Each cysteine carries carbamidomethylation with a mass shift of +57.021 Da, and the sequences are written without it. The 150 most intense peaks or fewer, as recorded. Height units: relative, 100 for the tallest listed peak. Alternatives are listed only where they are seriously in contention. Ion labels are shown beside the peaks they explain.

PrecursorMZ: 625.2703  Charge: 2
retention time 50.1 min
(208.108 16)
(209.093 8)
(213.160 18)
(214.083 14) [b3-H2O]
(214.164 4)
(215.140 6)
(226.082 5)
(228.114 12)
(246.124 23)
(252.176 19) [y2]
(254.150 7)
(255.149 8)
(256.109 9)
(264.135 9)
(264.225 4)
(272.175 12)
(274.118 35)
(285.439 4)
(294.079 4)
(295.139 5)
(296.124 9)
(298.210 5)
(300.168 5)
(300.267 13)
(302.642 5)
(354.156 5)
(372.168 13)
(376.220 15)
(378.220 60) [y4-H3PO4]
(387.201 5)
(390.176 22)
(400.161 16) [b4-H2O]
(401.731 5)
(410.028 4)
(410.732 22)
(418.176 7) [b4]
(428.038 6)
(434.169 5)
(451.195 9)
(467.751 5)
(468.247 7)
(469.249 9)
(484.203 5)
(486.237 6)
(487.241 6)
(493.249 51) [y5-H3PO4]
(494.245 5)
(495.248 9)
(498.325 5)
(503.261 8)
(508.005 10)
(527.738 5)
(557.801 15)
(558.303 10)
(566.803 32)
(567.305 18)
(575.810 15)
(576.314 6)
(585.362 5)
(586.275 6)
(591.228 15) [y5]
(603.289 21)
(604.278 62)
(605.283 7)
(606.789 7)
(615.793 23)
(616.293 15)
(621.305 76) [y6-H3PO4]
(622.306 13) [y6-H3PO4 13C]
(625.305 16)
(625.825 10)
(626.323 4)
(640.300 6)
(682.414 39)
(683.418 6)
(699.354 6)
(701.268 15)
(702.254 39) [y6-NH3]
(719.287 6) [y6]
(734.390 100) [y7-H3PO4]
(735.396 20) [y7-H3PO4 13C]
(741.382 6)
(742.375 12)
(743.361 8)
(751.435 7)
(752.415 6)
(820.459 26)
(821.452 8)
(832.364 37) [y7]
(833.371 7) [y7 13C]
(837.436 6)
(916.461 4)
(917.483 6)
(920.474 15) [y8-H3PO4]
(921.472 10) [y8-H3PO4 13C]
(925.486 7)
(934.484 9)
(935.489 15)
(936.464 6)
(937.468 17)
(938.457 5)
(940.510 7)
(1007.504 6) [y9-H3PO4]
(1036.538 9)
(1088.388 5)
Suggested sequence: GSSWLQDGS[+79.9663]AR[+6.0201]
Confidence: high
Formula: C42[13C]6H75N16O21P; Theoretical neutral mass: 1248.5232 Da; Precursor error: +2.3 ppm; Intensity explained: 35%; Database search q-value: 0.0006; Source protein: Ribosomal protein S6 kinase alpha-4 (RPS6KA4, O75676); Organism: Homo sapiens; Order not fixed by the main ion series: G1-W4, D7-S9, A10-R11

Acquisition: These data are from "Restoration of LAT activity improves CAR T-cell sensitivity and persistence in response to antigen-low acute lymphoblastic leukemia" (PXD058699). The sample was obtained from Homo sapiens. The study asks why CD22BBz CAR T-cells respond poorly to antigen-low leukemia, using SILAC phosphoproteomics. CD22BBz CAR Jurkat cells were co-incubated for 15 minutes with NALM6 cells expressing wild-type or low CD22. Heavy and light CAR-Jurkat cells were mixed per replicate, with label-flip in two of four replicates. Recorded for this sample: strain: Jurkat (CD22BBz CAR clone) co-incubated with NALM6; material: cells; time: 15 min co-incubation; extract: phosphopeptides (TiO2 and Fe-NTA enrichment); fraction: high pH fraction 5. The digestion used trypsin. Spectra were recorded on Q Exactive HF-X using HCD fragmentation.